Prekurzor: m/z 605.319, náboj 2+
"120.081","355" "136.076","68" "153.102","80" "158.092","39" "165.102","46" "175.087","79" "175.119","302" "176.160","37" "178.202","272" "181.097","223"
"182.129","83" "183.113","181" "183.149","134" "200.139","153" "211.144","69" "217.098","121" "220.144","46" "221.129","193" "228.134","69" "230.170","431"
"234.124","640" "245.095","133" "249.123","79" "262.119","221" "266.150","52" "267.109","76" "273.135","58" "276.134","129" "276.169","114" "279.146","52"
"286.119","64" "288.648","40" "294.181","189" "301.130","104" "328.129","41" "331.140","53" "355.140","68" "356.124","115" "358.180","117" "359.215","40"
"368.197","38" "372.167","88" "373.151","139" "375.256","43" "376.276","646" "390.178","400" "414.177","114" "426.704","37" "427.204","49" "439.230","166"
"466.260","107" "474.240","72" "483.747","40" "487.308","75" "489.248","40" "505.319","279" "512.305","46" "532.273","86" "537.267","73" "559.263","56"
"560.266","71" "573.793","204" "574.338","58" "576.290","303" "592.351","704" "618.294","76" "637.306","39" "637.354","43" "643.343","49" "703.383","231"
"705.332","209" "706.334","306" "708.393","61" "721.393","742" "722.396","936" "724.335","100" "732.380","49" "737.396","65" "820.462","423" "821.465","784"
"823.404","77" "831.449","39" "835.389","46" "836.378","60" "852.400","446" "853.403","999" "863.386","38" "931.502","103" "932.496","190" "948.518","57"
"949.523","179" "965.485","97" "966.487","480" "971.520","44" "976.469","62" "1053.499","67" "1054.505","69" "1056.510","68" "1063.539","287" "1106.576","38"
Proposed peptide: NFQVESEK[TMT6plex] (almost certain)
Modified residues: a TMT 6/10/11-plex tag on K8
Formula: C50[13C]4H85N12[15N]O18
Monoisotopic mass: 1208.6240 Da
Matched intensity: 35%
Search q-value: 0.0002
Measured neutral mass: 1208.623 Da
Ion assignments:
120.081	Imm-F
230.170	cleaved tag
234.124	a2
245.095	b2-NH3
262.119	b2
372.167	b3-H2O
373.151	b3-NH3
376.276	y1
390.178	b3
487.308	y2-H2O
489.248	b4
505.319	y2
574.338	y3-H2O
592.351	y3
618.294	b5
703.383	y4-H2O
721.393	y4
820.462	y5
931.502	y6-NH3
948.518	y6

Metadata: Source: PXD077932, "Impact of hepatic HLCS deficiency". Sample: Mus musculus. Experimental condition: run type: fraction series; material: liver; genotype: Hlcs floxed; time: 24 h fasted; tmt mix: eGFP-injected control and iCre-injected Hlcs liver knockout; fraction: 5. The protease used was trypsin. Instrument used: Orbitrap Fusion Lumos. Fragmentation used: HCD.